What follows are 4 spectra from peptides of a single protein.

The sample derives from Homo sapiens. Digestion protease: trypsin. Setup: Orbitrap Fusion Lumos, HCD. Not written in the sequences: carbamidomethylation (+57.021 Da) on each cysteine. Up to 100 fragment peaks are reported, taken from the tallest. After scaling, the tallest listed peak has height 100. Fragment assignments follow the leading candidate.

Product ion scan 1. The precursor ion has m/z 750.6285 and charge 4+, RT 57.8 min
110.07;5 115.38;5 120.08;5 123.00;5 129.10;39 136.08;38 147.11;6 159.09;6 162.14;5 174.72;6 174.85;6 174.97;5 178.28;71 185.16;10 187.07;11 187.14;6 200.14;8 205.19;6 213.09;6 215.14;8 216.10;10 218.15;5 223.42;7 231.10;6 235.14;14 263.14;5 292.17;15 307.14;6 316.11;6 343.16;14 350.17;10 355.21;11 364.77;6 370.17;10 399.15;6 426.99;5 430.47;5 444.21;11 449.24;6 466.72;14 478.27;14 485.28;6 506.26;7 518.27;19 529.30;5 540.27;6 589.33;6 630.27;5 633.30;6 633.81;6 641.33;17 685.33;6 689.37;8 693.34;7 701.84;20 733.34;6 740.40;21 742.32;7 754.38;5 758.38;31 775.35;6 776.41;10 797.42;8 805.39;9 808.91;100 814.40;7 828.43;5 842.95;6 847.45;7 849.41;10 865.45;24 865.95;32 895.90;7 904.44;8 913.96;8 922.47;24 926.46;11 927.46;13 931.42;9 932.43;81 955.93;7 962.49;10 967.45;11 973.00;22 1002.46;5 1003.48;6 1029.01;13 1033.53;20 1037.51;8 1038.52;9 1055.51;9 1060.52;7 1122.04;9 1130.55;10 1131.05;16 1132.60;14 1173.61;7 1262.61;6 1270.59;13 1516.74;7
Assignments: y1 at 147.11, y2 at 218.15, y3 at 355.21, y4 at 518.27, y5 at 633.30, y8 at 932.43, y8 2+ at 466.72, y9 at 1060.52, y10 at 1173.61, y12 2+ at 701.84, y13 2+ at 758.38, y14 2+ at 808.91, y15 2+ at 865.45, y16 2+ at 922.47, y17 2+ at 973.00, y18 2+ at 1037.51, y20 2+ at 1130.55, b2 at 292.17, b4 at 478.27, b5 at 641.33, b6 at 740.40, b7 at 797.42, b8 at 926.46, b9 at 1055.51, b11 at 1270.59, y1-H2O at 129.10, y2-H2O at 200.14, y18-NH3 2+ at 1029.01, y20-NH3 2+ at 1122.04, int GE at 187.07, int IT-CO at 187.14, int ET-H2O at 213.09, int IT at 215.14, int TN at 216.10, int ET at 231.10, int VY-CO at 235.14, int VY at 263.14, int GEE at 316.11, int LND at 343.16, int SVY at 350.17, int TLND at 444.21, int SVYV at 449.24, imm. H at 110.07, imm. Y at 136.08, y15 2+ M+1 at 865.95, y20 2+ M+1 at 1131.05
Peptide matches:
- YKSVYVGEETNITLNDLKPAMDYHAK (prob. 0.99)

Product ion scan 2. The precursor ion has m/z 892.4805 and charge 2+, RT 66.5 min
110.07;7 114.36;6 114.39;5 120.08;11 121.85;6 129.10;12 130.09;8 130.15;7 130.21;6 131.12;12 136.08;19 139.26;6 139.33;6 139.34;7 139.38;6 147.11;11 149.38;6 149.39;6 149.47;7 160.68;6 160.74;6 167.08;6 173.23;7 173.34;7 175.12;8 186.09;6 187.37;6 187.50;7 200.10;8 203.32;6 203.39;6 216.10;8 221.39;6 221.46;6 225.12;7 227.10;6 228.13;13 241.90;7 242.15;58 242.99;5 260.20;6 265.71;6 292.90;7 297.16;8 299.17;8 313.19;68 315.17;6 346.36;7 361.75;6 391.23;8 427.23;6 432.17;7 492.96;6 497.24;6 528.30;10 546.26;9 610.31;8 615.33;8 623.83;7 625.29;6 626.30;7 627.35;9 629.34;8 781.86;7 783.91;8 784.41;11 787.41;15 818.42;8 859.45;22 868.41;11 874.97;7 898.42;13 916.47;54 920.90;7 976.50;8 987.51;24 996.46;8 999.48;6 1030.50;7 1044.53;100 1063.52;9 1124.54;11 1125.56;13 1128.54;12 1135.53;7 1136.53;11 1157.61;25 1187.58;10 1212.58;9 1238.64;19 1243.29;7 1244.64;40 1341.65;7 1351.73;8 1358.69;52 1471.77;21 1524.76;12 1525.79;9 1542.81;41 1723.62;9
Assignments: y1 at 147.11, y2 at 260.20, y3 at 391.23, y4 at 528.30, y5 at 615.33, y7 at 859.45, y8 at 916.47, y9 at 987.51, y10 at 1044.53, y11 at 1157.61, y12 at 1244.64, y13 at 1358.69, y14 at 1471.77, y15 at 1542.81, b2 at 242.15, b3 at 313.19, b6 at 627.35, b15 at 1524.76, y1-H2O at 129.10, y1-NH3 at 130.09, y13-NH3 at 1341.65, b2-NH3 at 225.12, b6-NH3 at 610.31, int GAG at 186.09, int QA at 200.10, int LN at 228.13, int LNS-H2O at 297.16, int ALN at 299.17, int LNS at 315.17, imm. H at 110.07, imm. F at 120.08
Peptide matches:
- IQALNSLGAGPFSHMIK (prob. 0.99)

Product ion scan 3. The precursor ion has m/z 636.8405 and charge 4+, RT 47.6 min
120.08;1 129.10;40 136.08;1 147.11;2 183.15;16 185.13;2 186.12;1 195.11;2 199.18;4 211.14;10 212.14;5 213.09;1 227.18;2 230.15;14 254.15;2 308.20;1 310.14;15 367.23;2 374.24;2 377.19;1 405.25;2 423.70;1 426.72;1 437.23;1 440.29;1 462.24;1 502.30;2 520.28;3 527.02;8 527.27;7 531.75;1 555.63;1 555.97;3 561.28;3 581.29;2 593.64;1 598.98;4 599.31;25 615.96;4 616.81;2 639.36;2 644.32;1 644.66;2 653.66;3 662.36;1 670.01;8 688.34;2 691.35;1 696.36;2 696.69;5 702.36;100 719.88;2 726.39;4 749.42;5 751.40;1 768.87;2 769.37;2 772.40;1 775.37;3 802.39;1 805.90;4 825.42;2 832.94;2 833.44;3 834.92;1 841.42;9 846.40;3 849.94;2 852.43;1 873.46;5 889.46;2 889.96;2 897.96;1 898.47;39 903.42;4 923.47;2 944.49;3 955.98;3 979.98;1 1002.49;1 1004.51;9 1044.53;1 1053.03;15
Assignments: y1 at 147.11, y3 at 374.24, y4 at 502.30, y5 at 639.36, y6 at 726.39, y7 at 873.46, y7 2+ at 437.23, y8 at 944.49, y14 2+ at 849.94, y15 2+ at 898.47, y15 3+ at 599.31, y16 2+ at 955.98, y17 2+ at 1004.51, y17 3+ at 670.01, y18 2+ at 1053.03, y18 3+ at 702.36, y20 3+ at 772.40, b2 at 230.15, b4 at 440.29, b7 at 749.42, b13 2+ at 751.40, y1-H2O at 129.10, y15-H2O 2+ at 889.46, y15-NH3 2+ at 889.96, y18-NH3 2+ at 1044.53, b2-H2O at 212.14, int PL-CO at 183.15, int PP at 195.11, int PL at 211.14, int PD at 213.09, int PLP at 308.20, int PPD at 310.14, int PLPP at 405.25, int PLPPD at 520.28, imm. F at 120.08
Peptide matches:
- TKPLPPDPPRLECVAFSHQNLK (prob. 0.99)

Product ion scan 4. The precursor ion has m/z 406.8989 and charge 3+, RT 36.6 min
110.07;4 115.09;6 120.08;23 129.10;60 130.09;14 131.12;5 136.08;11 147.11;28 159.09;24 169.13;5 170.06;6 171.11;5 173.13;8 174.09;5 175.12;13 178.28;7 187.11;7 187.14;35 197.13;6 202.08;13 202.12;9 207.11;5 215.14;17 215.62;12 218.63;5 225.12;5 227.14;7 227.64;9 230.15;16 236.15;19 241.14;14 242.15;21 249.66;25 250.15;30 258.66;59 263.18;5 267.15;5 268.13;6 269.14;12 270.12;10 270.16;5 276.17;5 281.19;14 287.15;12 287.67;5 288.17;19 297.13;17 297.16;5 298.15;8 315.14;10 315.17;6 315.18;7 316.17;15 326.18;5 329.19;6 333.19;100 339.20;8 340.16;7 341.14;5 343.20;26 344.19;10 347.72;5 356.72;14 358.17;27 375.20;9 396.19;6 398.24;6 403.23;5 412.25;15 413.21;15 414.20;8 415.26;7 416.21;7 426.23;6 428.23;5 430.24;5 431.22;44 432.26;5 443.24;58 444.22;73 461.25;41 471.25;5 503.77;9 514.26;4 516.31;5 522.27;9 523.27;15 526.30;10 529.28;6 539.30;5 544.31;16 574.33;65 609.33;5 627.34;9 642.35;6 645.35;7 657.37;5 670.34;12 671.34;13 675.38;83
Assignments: y1 at 147.11, y2 at 333.19, y3 at 461.25, y4 at 574.33, y4 2+ at 287.67, y5 at 675.38, b2 at 230.15, b3 at 344.19, b4 at 431.22, b5 at 544.31, b6 at 645.35, y1-H2O at 129.10, y1-NH3 at 130.09, y2-H2O at 315.18, y2-NH3 at 316.17, y3-H2O at 443.24, y3-NH3 at 444.22, y5-H2O at 657.37, y5-H2O 2+ at 329.19, b3-H2O at 326.18, b4-H2O at 413.21, b4-NH3 at 414.20, b4-H2O 2+ at 207.11, b5-H2O at 526.30, b6-H2O at 627.34, a4 at 403.23, a5 at 516.31, int NSL-H2O at 297.16, int NSL at 315.17, int TLQ at 343.20, int NSLT at 416.21, int LQW at 428.23, int TLQW at 529.28, imm. W at 159.09
Peptide matches:
- TKNSLTLQWK (prob. 0.99)

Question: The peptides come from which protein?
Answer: Fibronectin type-III domain-containing protein 3A (FNDC3A, Q9Y2H6).

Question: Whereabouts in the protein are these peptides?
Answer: YKSVYVGEETNITLNDLKPAMDYHAK (321-346), TKNSLTLQWK (383-392), IQALNSLGAGPFSHMIK (928-944), TKPLPPDPPRLECVAFSHQNLK (947-968).

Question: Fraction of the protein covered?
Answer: The protein has 1198 residues and they cover 75 of them (6%).